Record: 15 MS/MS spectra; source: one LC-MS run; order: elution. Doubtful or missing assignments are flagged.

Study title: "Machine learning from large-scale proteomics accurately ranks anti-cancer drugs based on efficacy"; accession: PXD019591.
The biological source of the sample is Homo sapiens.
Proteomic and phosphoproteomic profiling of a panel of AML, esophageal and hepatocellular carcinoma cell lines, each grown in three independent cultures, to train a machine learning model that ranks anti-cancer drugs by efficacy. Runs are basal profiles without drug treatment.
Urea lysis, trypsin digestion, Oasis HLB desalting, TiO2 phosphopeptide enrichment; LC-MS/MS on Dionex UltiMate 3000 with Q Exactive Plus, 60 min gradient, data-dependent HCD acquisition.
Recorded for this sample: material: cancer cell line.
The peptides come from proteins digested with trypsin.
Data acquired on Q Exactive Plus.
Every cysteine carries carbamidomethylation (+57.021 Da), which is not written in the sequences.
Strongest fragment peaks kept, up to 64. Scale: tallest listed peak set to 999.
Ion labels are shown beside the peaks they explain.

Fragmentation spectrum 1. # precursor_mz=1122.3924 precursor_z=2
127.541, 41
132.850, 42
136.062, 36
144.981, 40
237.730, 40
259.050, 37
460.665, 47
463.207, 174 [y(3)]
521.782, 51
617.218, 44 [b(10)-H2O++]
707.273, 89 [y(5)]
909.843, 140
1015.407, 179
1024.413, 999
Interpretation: TKS[+79.9663]DES[+79.9663]GEEKNGDEDCQR 25%; else T[+79.9663]KS[+79.9663]DESGEEKNGDEDCQR 15%; else T[+79.9663]KSDES[+79.9663]GEEKNGDEDCQR 15%

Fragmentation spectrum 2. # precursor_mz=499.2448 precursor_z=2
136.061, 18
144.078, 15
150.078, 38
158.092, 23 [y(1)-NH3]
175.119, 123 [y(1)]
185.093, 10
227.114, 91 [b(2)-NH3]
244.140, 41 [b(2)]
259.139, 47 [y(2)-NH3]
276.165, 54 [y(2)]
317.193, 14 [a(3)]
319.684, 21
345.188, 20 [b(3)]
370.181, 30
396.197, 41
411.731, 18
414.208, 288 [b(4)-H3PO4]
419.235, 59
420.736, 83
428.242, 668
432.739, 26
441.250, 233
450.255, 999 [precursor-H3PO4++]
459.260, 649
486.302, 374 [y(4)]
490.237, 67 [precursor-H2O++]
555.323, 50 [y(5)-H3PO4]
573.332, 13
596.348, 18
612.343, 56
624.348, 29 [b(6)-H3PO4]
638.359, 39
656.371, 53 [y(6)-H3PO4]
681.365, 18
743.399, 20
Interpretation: SRTS[+79.9663]PITR 98%
From protein: Serine/arginine repetitive matrix protein 2 (SRRM2, Q9UQ35) | Species: Homo sapiens

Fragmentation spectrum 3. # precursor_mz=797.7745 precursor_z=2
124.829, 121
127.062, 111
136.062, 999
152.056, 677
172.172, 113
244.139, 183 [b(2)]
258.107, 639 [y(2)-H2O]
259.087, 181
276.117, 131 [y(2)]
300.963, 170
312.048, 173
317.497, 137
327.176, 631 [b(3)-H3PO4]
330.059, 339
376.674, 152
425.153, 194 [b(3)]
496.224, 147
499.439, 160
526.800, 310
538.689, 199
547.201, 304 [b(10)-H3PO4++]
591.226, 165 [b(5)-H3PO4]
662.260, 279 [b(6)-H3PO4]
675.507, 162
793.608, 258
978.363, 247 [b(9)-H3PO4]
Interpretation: SRT[+79.9663]PS[+79.9663]ASNDDQQE 80%; else S[+79.9663]RTPS[+79.9663]ASNDDQQE 15%; else SRT[+79.9663]PSAS[+79.9663]NDDQQE 5%
From protein: Small glutamine-rich tetratricopeptide repeat-containing protein alpha (SGTA, O43765) | Species: Homo sapiens

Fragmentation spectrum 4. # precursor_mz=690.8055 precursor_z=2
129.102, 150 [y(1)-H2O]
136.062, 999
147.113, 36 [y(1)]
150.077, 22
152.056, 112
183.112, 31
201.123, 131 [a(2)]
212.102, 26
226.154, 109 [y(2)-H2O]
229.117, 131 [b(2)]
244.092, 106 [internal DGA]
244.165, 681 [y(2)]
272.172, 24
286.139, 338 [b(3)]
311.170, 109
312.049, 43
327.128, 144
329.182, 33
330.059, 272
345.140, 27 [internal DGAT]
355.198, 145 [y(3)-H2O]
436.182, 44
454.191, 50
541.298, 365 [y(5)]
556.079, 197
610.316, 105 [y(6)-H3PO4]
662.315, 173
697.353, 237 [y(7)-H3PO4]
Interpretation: IDGATQSS[+79.9663]PAEPK 95%
From protein: Leucine-rich repeat flightless-interacting protein 1 (LRRFIP1, Q32MZ4) | Species: Homo sapiens

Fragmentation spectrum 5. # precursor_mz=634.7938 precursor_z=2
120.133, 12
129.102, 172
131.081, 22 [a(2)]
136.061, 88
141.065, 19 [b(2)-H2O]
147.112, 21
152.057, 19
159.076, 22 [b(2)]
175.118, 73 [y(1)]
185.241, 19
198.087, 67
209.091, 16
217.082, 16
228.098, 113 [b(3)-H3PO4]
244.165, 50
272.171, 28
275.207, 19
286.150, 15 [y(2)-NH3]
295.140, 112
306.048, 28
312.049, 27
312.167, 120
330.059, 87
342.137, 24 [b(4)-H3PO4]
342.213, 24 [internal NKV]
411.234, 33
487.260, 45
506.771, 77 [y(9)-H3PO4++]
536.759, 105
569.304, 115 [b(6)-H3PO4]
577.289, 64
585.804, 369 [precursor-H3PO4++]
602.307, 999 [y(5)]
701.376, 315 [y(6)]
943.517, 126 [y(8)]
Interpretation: SAS[+79.9663]NKVPAMQR 98%
From protein: Zinc finger protein ZFPM2 (ZFPM2, Q8WW38) | Species: Homo sapiens

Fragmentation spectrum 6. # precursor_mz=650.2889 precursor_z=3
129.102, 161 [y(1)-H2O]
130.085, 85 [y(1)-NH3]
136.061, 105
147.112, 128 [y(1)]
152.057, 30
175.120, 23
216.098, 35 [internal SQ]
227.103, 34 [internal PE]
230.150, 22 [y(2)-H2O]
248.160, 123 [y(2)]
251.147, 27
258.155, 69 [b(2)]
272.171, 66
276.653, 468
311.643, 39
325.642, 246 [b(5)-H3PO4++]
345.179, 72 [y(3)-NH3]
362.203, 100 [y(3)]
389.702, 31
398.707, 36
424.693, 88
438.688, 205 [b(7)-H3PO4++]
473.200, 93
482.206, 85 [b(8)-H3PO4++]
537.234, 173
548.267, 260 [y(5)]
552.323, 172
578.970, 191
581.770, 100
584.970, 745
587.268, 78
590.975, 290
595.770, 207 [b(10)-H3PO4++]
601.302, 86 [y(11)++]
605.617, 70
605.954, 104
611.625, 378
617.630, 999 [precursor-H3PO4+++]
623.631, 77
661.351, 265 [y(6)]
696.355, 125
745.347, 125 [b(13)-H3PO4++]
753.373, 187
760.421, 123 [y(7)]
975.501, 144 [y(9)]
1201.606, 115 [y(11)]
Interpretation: TRS[+79.9663]RS[+79.9663]PESQVIGENTK 85%; else T[+79.9663]RSRS[+79.9663]PESQVIGENTK 10%
From protein: Isoform 2 of Zinc finger Ran-binding domain-containing protein 2 (ZRANB2, O95218-2) | Species: Homo sapiens

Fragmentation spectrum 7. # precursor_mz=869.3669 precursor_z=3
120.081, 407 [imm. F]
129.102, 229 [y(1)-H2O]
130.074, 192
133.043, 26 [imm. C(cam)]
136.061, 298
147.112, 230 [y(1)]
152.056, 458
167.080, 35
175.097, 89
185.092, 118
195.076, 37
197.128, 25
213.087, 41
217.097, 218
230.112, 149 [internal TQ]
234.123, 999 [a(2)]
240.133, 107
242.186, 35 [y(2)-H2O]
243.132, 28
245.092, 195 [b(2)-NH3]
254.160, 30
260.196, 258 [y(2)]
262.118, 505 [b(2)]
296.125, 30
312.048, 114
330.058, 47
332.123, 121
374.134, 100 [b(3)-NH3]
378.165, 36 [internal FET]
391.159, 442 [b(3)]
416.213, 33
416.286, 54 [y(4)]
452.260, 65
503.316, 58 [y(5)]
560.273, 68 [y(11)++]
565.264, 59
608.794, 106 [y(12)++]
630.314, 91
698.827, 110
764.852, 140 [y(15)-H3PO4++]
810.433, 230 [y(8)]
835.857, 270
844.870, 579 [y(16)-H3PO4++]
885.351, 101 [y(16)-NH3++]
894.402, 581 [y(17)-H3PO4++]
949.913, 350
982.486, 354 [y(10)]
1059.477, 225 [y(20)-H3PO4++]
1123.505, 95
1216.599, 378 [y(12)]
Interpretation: NFETTQVCNES[+79.9663]PHGDGYSSGVIK 99%
From protein: Uncharacterized protein KIAA0232 (KIAA0232, Q92628) | Species: Homo sapiens

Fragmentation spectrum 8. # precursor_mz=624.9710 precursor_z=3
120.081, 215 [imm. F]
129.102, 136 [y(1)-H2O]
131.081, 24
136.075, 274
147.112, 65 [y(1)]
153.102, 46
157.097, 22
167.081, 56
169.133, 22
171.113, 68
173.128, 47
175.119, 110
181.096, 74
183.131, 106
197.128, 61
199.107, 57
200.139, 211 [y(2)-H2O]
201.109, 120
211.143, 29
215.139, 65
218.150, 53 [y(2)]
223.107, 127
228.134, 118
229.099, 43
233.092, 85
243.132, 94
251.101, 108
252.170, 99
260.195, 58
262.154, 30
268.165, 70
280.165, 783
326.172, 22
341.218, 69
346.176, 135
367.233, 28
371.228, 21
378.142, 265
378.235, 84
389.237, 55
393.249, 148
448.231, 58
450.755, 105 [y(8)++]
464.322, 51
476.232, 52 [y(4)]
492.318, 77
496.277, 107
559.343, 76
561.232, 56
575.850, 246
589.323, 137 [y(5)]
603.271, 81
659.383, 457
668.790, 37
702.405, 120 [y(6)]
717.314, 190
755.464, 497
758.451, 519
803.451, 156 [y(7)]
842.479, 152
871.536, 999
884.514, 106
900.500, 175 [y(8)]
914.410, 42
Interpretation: VSKNSET[+79.9663]FPTILEEAK 55%; else VSKNS[+79.9663]ETFPTILEEAK 25%; else VS[+79.9663]KNSETFPTILEEAK 10%
From protein: Protein diaphanous homolog 1 (DIAPH1, O60610) | Species: Homo sapiens

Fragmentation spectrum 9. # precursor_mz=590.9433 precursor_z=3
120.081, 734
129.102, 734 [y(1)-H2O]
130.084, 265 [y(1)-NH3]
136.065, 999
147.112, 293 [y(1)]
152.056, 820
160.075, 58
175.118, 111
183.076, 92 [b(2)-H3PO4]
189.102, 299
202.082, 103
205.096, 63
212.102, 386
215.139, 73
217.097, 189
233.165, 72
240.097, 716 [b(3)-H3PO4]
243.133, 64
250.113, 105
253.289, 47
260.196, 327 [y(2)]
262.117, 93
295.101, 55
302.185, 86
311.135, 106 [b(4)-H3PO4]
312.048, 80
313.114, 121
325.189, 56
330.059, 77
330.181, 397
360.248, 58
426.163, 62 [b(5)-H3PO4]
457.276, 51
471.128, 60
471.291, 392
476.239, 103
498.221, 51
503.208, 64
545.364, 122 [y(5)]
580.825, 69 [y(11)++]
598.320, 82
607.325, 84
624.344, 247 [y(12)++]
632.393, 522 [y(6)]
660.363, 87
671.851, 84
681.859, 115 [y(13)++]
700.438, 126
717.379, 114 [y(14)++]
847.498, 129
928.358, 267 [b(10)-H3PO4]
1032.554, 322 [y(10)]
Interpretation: [+42.0106]-AS[+79.9663]GADSKGDDLSTAILK 99%
From protein: Transitional endoplasmic reticulum ATPase (VCP, P55072) | Species: Homo sapiens

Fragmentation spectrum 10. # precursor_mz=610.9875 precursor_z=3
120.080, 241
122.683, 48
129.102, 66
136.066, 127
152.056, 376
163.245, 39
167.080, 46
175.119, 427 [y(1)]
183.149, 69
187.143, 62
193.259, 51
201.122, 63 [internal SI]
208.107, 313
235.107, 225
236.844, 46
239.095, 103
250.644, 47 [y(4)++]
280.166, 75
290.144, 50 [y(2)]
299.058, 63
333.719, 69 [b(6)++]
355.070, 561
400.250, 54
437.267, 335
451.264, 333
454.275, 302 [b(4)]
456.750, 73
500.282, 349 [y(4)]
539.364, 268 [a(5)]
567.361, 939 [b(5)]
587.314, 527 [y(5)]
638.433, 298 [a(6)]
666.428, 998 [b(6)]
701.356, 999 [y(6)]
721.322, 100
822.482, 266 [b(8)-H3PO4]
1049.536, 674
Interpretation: RIPSIVSS[+79.9663]PLNSPLDR 70%; else RIPSIVS[+79.9663]SPLNSPLDR 25%
From protein: Nuclear pore complex protein Nup153 (NUP153, P49790) | Species: Homo sapiens

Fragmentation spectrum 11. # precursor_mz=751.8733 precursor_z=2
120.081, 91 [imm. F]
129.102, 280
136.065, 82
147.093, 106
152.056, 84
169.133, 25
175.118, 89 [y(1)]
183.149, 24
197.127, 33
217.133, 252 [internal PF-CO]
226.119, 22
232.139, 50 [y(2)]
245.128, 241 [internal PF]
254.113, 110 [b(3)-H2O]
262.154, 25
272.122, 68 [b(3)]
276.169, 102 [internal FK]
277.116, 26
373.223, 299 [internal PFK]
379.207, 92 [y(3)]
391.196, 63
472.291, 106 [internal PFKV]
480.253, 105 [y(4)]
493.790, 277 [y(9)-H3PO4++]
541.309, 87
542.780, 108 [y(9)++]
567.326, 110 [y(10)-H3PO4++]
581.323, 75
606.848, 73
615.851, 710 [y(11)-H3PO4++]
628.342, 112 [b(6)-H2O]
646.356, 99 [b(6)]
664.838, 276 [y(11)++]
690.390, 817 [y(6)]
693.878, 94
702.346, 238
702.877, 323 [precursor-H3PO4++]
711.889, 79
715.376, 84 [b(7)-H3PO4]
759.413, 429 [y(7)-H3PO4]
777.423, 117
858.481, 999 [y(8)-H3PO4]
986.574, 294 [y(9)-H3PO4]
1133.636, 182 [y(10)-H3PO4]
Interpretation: SSPFKVS[+79.9663]PLTFGR 99%
From protein: Caveolae-associated protein 2 (CAVIN2, O95810) | Species: Homo sapiens

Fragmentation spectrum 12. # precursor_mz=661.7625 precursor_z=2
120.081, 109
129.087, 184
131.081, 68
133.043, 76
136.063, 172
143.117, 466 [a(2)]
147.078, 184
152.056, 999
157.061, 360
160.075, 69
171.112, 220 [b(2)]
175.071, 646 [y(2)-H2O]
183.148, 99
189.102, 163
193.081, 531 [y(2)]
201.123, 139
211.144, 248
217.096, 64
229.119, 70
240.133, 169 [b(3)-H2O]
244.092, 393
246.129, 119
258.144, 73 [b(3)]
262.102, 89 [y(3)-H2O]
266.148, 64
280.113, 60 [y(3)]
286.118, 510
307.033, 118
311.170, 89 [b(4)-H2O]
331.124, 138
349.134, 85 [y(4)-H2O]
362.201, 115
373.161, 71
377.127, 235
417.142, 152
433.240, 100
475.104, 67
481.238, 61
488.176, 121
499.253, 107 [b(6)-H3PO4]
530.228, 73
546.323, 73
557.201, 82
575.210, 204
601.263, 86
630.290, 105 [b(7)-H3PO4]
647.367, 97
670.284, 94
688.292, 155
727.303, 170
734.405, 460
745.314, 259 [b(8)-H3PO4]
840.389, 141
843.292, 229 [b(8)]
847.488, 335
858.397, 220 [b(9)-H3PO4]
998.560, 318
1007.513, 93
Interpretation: GLSAS[+79.9663]TMDLSSSS 45%; else GLSAST[+79.9663]MDLSSSS 45%; else GLS[+79.9663]ASTMDLSSSS 10%
From protein: Kinesin light chain 4 (KLC4, Q9NSK0) | Species: Homo sapiens

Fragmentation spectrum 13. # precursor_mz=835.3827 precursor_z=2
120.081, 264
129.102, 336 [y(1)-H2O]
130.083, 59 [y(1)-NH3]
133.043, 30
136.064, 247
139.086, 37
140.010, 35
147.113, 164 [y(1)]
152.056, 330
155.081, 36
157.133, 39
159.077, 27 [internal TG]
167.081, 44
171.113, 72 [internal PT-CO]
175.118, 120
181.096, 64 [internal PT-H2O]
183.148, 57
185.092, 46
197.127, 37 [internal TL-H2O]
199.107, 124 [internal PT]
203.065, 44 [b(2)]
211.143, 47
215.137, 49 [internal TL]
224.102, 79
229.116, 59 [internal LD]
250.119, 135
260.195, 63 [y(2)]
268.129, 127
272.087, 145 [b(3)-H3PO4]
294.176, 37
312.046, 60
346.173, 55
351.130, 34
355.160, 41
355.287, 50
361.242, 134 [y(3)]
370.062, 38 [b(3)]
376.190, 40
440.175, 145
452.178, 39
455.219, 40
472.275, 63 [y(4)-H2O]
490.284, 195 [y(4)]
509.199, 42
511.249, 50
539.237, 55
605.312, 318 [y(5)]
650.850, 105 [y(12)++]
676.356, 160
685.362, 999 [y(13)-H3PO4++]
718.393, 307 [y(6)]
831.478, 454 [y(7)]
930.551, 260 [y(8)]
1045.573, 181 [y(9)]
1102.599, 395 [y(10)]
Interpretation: SDS[+79.9663]PTGDVLLDETLK 99%
From protein: Golgi phosphoprotein 3-like (GOLPH3L, Q9H4A5) | Species: Homo sapiens

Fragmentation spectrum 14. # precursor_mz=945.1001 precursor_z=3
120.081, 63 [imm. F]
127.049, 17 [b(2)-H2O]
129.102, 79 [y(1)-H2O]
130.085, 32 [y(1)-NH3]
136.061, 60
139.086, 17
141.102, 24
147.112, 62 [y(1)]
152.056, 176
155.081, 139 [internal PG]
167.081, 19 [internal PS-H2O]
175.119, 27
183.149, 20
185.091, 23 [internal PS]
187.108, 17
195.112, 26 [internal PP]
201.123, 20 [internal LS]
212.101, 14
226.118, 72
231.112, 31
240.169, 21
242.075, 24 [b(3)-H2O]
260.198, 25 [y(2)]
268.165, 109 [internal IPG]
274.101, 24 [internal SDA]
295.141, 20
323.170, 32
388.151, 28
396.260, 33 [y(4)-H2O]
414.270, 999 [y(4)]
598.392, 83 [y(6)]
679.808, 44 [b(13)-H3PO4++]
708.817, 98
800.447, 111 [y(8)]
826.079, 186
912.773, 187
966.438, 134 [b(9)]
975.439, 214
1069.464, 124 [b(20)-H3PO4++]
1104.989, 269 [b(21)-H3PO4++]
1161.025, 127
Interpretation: GSDPSTHQRPPS[+79.9663]EMADFLSDAIPGLK 60%; else GS[+79.9663]DPSTHQRPPSEMADFLSDAIPGLK 20%; else GSDPS[+79.9663]THQRPPSEMADFLSDAIPGLK 5%
From protein: TBC1 domain family member 15 (TBC1D15, Q8TC07) | Species: Homo sapiens

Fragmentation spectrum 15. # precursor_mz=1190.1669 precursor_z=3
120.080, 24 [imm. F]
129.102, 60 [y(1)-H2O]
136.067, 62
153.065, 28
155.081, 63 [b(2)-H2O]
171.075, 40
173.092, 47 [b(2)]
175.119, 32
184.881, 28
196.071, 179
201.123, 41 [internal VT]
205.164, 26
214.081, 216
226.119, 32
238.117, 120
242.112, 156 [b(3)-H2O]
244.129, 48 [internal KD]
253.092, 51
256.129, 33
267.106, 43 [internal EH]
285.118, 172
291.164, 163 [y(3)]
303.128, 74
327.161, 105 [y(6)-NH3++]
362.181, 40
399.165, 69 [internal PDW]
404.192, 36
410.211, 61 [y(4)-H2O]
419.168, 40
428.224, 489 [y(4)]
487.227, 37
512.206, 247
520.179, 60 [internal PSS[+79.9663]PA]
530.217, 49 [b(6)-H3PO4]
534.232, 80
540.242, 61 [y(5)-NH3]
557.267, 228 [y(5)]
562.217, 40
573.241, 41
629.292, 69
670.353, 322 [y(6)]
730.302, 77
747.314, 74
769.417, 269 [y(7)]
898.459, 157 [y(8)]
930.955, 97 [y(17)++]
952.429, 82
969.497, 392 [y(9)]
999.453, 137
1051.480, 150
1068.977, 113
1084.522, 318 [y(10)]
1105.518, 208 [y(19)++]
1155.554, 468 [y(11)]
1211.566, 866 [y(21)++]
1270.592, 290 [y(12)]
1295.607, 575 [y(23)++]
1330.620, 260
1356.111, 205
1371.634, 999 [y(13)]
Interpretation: ATSSS[+79.9663]NPSS[+79.9663]PAPDWYKDFVTDADAEVLEHSGK 30%; else ATS[+79.9663]SSNPSS[+79.9663]PAPDWYKDFVTDADAEVLEHSGK 25%; else ATSS[+79.9663]SNPSS[+79.9663]PAPDWYKDFVTDADAEVLEHSGK 15%; else ATSSS[+79.9663]NPS[+79.9663]SPAPDWYKDFVTDADAEVLEHSGK 5%